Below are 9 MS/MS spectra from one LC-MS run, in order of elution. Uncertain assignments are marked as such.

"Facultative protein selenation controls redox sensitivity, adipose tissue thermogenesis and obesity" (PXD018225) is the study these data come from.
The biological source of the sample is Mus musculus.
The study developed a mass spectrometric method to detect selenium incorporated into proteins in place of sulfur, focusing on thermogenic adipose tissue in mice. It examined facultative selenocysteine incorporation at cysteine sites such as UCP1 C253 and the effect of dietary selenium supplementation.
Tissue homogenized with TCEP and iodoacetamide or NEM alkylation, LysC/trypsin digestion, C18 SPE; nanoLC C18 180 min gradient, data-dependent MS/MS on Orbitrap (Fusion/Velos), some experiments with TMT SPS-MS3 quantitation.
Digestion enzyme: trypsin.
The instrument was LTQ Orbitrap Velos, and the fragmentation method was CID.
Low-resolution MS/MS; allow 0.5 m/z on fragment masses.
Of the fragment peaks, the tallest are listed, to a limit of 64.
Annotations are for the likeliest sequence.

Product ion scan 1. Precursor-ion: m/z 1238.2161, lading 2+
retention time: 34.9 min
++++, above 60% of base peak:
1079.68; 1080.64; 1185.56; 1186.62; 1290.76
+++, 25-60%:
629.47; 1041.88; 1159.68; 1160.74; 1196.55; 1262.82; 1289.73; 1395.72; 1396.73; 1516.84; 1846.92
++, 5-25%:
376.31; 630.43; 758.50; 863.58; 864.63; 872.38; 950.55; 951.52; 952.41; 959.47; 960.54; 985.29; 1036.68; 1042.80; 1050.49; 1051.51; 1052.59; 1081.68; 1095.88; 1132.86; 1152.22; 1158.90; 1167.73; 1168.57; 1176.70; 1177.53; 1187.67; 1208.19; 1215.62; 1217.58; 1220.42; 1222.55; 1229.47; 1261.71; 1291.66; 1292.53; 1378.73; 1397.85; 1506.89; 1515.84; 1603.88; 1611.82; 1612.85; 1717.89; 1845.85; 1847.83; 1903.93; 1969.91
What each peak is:
376.31	y1
629.47	y4
630.43	y4 13C
758.50	y5
863.58	b3
864.63	b3 13C
872.38	y6
950.55	b4
959.47	y7
960.54	y7 13C
985.29	y14(2+)
1079.68	b5
1159.68	b6-NH3
1160.74	b6-NH3 13C
1168.57	y9-NH3
1176.70	b6
1185.56	y9
1186.62	y9 13C
1261.71	a7
1289.73	b7
1378.73	y11-NH3
1395.72	y11
1506.89	y12-H2O
1515.84	b9
1611.82	y13
1845.85	b12
Possible peptides:
1) (tmt)-YLK(tmt)SEPIPESNEGPVK(tmt) at M+1 (99%)

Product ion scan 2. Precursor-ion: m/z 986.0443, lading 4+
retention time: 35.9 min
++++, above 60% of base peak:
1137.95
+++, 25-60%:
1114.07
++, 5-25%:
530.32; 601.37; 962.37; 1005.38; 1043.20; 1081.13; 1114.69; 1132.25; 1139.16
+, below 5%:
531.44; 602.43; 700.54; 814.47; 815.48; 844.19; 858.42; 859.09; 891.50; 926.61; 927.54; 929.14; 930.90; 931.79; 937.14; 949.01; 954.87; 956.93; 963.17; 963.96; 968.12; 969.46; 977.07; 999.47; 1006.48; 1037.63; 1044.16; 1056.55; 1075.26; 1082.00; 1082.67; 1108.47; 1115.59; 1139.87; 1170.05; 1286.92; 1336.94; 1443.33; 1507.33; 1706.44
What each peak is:
530.32	y3
531.44	y3 13C
601.37	y4
602.43	y4 13C
927.54	y7
956.93	b10(2+)
962.37	b20(3+)
963.96	y17(2+)
1005.38	b21(3+) or y18-H2O(2+)
1043.20	b22(3+)
1056.55	y8
1081.13	b23(3+)
1114.07	b24(3+)
1137.95	b25(3+)
Possible peptides:
1) (tmt)-K(tmt)NHK(tmt)EEMSQLTGQNSGDVNVEINVAPGK(tmt) at M+1 (85%)
2) another sequence or form (15%)

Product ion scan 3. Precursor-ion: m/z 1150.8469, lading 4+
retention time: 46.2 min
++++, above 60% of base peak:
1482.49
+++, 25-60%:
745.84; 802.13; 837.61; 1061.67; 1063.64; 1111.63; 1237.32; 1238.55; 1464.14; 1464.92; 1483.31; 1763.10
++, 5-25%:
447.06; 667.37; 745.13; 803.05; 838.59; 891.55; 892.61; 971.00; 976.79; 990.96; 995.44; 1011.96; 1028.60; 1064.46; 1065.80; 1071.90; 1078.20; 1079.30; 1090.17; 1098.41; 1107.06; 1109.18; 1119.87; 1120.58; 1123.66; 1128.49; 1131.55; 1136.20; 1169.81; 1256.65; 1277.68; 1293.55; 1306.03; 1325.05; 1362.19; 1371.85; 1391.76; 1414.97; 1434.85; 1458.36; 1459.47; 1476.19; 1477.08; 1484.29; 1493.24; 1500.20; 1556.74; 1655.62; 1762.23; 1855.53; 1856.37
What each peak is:
745.84	b9(2+)
891.55	y5
1061.67	b5-NH3
1063.64	y13(2+)
1109.18	b14(2+)
1128.49	y14(2+)
1169.81	y7
1237.32	b24(3+)
1256.65	y16(2+)
1414.97	y28(3+)
1464.14	y18(2+)
1476.19	b28(3+) or b18-H2O(2+)
1762.23	y24(2+)
1855.53	b24(2+)
Possible peptides:
1) (tmt)-EAQK(tmt)YPN(deam)AELAWC(nem)QEEHK(tmt)NQGYYDYVK(tmt)PR (25%)
2) (tmt)-EAQK(tmt)YPNAELAWC(nem)QEEHK(tmt)NQ(deam)GYYDYVK(tmt)PR (15%)
3) (tmt)-EAQK(tmt)YPNAELAWC(nem)QEEHK(tmt)NQGYYDYVK(tmt)PR at M+1 (15%)
4) (tmt)-EAQK(tmt)YPNAELAWC(nem)QEEHK(tmt)N(deam)QGYYDYVK(tmt)PR (15%)
5) another sequence or form (30%)

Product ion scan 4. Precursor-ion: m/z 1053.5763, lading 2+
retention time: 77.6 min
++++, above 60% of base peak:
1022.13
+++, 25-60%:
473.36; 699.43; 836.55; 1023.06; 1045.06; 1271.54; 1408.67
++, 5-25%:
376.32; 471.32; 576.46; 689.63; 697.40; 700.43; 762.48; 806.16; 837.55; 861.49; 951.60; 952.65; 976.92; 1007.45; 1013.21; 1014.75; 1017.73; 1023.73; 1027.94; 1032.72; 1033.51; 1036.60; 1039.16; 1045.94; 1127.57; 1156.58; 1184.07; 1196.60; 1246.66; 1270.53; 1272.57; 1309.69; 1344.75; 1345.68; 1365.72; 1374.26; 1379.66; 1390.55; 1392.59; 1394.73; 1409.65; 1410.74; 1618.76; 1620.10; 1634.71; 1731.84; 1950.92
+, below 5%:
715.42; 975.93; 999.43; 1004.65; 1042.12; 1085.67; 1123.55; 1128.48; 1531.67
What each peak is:
376.32	y1
471.32	y2-H2O
576.46	y3
689.63	y4
836.55	y5
837.55	y5 13C
951.60	y6
1004.65	y7-H2O
1045.06	precursor-H2O(2+)
1127.57	a8
1270.53	b9
Possible peptides:
1) (tmt)-AIANEC(nem)QAN(deam)FISIK(tmt) (35%)
2) (tmt)-AIAN(deam)EC(nem)QANFISIK(tmt) (10%)
3) (tmt)-AIANEC(nem)Q(deam)ANFISIK(tmt) (10%)
4) another sequence or form (45%)
Localization is not certain.

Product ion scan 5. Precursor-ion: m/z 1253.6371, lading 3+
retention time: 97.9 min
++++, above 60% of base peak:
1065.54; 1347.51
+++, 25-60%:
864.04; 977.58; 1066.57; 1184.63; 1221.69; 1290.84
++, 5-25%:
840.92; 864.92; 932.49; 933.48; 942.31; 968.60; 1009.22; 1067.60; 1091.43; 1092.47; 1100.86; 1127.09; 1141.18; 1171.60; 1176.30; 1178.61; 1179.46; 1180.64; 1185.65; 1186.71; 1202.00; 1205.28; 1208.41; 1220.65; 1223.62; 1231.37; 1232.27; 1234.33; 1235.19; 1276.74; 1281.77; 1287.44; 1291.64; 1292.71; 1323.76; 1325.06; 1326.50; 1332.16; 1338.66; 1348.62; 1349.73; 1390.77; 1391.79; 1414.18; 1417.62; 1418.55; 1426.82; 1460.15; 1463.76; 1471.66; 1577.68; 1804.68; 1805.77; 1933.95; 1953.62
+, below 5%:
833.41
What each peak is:
833.41	b4
864.04	b12(2+)
932.49	b5
942.31	b14(2+)
968.60	y7 or b15-H2O(2+)
977.58	b15(2+)
1065.54	y8
1066.57	y8 13C
1091.43	b17(2+)
1127.09	b18(2+)
1178.61	y9
1179.46	y9 13C
1184.63	b19(2+)
1223.62	b7
1234.33	b20(2+)
1281.77	b21-H2O(2+)
1290.84	b21(2+)
1332.16	y24(2+)
1347.51	b22(2+)
1390.77	y11
1417.62	b9
1418.55	b9 13C
1460.15	b25(2+)
1804.68	y15
1805.77	y15 13C
Possible peptides:
1) (tmt)-DC(nem)FIVYQGHHGDVGAPMADVILPGAAYTEK(tmt) at M+1 (99%)

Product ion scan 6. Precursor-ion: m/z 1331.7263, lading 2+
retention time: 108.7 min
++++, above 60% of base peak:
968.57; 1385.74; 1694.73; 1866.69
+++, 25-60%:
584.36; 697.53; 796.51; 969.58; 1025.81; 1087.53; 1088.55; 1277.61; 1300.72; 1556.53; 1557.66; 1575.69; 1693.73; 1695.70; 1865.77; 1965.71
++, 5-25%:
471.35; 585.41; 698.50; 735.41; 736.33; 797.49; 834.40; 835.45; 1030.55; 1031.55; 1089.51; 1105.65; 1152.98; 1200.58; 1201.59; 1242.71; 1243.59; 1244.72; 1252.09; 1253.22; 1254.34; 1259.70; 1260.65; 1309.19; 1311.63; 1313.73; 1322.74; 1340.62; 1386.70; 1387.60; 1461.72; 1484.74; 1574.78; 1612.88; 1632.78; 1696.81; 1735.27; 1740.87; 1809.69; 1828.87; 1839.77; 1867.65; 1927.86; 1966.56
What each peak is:
471.35	b2
584.36	b3
585.41	b3 13C
697.53	b4
698.50	b4 13C
735.41	y3
796.51	b5
797.49	b5 13C
834.40	y4
968.57	b7
969.58	b7 13C
1030.55	y6
1031.55	y6 13C
1087.53	y7
1088.55	y7 13C
1105.65	b8
1200.58	y8
1201.59	y8 13C
1311.63	y9-NH3
1461.72	b10
1574.78	b11
1693.73	y11
1865.77	y13
Possible peptides:
1) (tmt)-QLILVGDHC(nem)QLGPVVMC(nem)K(tmt) at M+1 (98%)

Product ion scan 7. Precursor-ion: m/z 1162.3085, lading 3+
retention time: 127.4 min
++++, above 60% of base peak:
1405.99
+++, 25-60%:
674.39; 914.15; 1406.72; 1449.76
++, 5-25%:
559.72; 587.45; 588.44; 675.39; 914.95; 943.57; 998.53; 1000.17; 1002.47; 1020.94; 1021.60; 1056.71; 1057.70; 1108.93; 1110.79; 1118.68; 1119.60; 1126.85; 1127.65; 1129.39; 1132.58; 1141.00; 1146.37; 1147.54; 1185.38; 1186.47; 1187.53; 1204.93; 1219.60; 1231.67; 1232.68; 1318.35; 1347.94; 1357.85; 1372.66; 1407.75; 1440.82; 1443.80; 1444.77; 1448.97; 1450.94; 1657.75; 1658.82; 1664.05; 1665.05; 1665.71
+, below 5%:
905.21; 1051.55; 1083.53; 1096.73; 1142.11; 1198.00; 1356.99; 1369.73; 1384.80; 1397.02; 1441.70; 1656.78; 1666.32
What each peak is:
559.72	b6(2+)
587.45	b1
588.44	b1 13C
674.39	y4
675.39	y4 13C
914.15	y13(2+)
943.57	b12(2+)
1000.17	b13(2+)
1002.47	y7
1020.94	y15(2+)
1056.71	b14(2+)
1118.68	b6
1185.38	b16(2+)
1231.67	b7
1372.66	y10
1405.99	b20(2+)
1443.80	b9
1444.77	b9 13C
1657.75	b11
1658.82	b11 13C
Possible peptides:
1) (tmt)-K(tmt)PTTTMIPDVDC(nem)LLWAIGRDPNSK(tmt) at M+1 (99%)

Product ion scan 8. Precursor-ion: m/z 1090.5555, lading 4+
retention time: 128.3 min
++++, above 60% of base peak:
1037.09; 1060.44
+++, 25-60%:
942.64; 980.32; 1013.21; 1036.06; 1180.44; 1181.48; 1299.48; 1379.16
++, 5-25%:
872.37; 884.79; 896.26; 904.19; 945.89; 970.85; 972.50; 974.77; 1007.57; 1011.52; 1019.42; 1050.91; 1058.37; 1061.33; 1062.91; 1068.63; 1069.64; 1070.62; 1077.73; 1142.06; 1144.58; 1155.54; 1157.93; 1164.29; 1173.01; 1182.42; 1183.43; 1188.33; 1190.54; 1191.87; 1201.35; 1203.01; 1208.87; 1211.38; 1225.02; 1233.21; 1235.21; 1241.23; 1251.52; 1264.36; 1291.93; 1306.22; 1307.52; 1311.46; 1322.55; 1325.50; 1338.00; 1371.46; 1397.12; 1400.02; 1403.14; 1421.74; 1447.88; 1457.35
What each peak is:
1060.44	b27(3+)
1155.54	b8
1180.44	y10
1208.87	b19(2+)
1251.52	y11
1299.48	y24(2+)
1322.55	y12
1421.74	y13
Possible peptides:
1) (tmt)-LVSEMTQHYENSLPEDLTVHVGDIVAAPLSTNGSWYR at M+1 (35%)
2) another sequence or form (65%)

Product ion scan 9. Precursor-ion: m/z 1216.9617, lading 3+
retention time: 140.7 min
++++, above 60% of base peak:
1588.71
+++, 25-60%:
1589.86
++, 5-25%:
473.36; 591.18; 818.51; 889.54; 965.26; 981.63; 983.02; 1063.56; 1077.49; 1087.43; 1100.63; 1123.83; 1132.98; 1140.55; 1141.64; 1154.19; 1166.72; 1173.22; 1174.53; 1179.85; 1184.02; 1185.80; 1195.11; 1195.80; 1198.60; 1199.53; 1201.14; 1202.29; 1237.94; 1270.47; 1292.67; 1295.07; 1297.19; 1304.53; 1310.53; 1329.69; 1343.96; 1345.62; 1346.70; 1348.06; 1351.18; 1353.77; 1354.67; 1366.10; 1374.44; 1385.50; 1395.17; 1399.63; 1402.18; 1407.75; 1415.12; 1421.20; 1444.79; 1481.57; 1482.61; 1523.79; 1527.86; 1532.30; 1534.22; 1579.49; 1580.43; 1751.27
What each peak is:
473.36	y2
818.51	b6-H2O or b12(2+)
889.54	b14(2+)
981.63	b16(2+)
1173.22	b19(2+)
1292.67	b9 or y21(2+)
1343.96	b22(2+)
1407.75	b23(2+)
1481.57	b24(2+)
1523.79	y11
1579.49	b26-H2O(2+)
1588.71	b26(2+)
Possible peptides:
1) (tmt)-ADVIHAC(nem)DIVEDAAIAYGYNNIQM(ox)TLPK(tmt) at M+1 (80%)
2) another sequence or form (20%)